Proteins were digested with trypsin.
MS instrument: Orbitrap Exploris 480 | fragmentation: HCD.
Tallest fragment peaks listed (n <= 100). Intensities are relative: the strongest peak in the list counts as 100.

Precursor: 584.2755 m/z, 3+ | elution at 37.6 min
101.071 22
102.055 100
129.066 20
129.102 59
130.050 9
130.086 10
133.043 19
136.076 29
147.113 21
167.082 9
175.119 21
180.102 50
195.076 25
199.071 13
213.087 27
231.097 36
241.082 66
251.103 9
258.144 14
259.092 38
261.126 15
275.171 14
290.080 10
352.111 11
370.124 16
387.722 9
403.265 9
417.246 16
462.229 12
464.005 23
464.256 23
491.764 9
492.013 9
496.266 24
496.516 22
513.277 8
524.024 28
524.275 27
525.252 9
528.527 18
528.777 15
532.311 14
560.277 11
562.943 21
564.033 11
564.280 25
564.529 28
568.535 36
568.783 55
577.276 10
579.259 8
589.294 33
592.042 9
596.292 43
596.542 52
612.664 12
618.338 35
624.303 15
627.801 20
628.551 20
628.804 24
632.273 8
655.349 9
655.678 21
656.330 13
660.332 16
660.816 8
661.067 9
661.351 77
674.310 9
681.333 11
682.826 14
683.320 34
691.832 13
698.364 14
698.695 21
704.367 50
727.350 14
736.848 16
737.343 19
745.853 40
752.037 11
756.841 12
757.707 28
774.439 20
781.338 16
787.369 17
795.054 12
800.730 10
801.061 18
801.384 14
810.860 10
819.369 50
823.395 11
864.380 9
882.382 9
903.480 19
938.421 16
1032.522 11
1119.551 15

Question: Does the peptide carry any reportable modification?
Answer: Yes. On the peptide: oxidation on M2.

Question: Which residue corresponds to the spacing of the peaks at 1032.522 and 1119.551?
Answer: For a gap of 87.029, the match is serine (S), with residue mass 87.032.

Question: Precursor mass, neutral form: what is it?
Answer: Evaluating 3 × (m/z − 1.00728) gives 1749.805 Da.

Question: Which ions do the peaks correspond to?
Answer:
  101.071 immonium Q
  102.055 immonium E
  129.102 y1-H2O
  130.086 y1-NH3
  147.113 y1
  258.144 y2-NH3
  261.126 b2
  275.171 y2
  387.722 y6++
  403.265 y3
  532.311 y4
  560.277 y9++
  562.943 parent-CH4SO+++
  624.303 y10++
  632.273 b5
  661.351 y5
  681.333 y11++
  736.848 y12-H2O++
  737.343 y12-NH3++
  745.853 y12++
  774.439 y6
  787.369 y13-CH4SO++
  810.860 y13-NH3++
  819.369 y13++
  903.480 y7
  1032.522 y8
  1119.551 y9

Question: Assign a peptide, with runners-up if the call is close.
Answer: IM(ox)ENQSEELEEKQK [99%]
Probably mixed in: TKDYASDTAQTSKDYAGDAAQK (4+), giving y4 417.246, y6 589.294, y7 660.332, b7 781.338, y8 823.395, b8 882.382, y9 938.421